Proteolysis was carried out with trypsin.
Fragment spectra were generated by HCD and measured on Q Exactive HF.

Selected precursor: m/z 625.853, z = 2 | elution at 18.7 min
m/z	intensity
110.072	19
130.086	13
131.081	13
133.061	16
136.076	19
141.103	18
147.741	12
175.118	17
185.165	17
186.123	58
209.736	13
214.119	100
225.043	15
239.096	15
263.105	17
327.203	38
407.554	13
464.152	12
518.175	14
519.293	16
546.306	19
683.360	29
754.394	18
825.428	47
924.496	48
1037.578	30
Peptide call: NVIVAAHGNSLR, 0.99
Formula: C53H91N19O16
Calculated mass: 1249.6891 Da
Intensity explained: 68%
Bond coverage: 7 of 11
Order not shown by the fragments: N1-V2, G8-L11
Fragment matches:
ion	m/z
H immonium	110.072
y1	175.118
a2	186.123
b2	214.119
b3	327.203
y10^2	519.293
y5	546.306
y6	683.360
y7	754.394
y8	825.428
y9	924.496
y10	1037.578